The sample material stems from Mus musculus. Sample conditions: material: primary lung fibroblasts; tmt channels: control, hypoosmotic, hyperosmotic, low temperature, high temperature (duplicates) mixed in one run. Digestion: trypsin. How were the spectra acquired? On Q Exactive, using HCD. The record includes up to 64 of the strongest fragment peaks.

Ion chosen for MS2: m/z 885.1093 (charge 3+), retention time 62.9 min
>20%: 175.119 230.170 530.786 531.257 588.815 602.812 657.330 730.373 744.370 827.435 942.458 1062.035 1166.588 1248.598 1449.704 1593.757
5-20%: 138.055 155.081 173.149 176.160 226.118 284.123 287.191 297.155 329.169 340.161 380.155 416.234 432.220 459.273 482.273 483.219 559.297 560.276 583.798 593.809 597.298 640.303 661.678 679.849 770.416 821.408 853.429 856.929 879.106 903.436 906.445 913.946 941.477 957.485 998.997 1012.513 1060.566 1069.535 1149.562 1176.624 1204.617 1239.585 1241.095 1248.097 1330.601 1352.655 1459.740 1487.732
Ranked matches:
* (tmt)-GEDGK(tmt)DGSPGEPGANGLPGAAGER (firm)
PTMs: a TMT 6/10/11-plex tag on the N-terminus and a TMT 6/10/11-plex tag on K5 | Calculated monoisotopic mass: 2652.3145 Da | Precursor error: -3.2 ppm | Explained intensity: 82% | Cleavages seen: 18 of 23 | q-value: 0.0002 | Protein's organism: Mus musculus
Peak annotations: y13 = 1166.588, b6²⁺ = 530.786, y7 = 657.330, b11²⁺ = 744.370, b3 = 531.257, whole tag = 230.170, y18 = 1593.757, y1 = 175.119, b8²⁺ = 602.812, y16 = 1449.704, b16²⁺ = 942.458, y21²⁺ = 1062.035, y9 = 827.435, y10 = 941.477, PG internal = 155.081, b10²⁺ = 679.849, b11 = 1487.732, y7-NH3 = 640.303, PGA internal = 226.118, y12 = 1069.535, b6 = 1060.566, prec-H2O³⁺ = 879.106, y13²⁺ = 583.798, b2 = 416.234, b13²⁺ = 821.408, b8 = 1204.617, b17²⁺ = 998.997, a8 = 1176.624, PGAAGE internal = 483.219, y13-NH3 = 1149.562, y6 = 560.276, y4 = 432.220, b7²⁺ = 559.297, PGAA internal = 297.155, b14²⁺ = 856.929, b8-H2O²⁺ = 593.809, y11 = 1012.513, a11 = 1459.740, b15²⁺ = 913.946, y15 = 1352.655, PGE internal = 284.123, b1 = 287.191, PGAN internal = 340.161, y7²⁺ = 329.169, y8 = 770.416